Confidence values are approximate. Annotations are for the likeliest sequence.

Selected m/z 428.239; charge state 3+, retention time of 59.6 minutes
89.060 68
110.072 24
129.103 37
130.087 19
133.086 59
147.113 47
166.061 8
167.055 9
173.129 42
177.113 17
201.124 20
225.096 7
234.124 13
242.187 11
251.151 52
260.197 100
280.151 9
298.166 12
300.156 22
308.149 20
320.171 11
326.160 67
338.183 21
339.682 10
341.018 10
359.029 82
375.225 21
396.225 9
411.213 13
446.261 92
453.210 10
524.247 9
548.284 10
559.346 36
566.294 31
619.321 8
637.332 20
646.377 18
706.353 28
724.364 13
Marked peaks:
147.113  y1 +K
260.197  y2 +L
375.225  y3 +D
446.261  y4 +A
559.346  y5 +I
646.377  y6 +S
251.151  b2 +LH
338.183  b3 +S
566.294  b5 +LN[Deamidated]
637.332  b6 +A
724.364  b7 +S
129.103  y1-H2O
130.087  y1-NH3
242.187  y2-H2O
320.171  b3-H2O
548.284  b5-H2O
619.321  b6-H2O
706.353  b7-H2O
173.129  int. SL-CO
201.124  int. SL
300.156  int. LN[Deamidated]A
453.210  int. HSLN[Deamidated]
110.072  H immonium
First choice: LHSLN[Deamidated]ASIADLK [near certain, 98%]
Modified residues: deamidation on N5; Chemical formula: C56H95N15O19; Backbone bonds with an ion: 9 of 11; Precursor neutral mass: 1281.695 Da; Order not shown by the fragments: L1-H2, L4-N5

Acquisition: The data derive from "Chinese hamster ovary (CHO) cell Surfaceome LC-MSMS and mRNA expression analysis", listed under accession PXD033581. The biological source of the sample is Cricetulus griseus. The sample: strain: CHO cells; material: cells; extract: cell surface capture N-glycopeptides (biotin hydrazide, streptavidin, PNGaseF release). Enzyme: trypsin. MS/MS acquired on Q Exactive HF-X.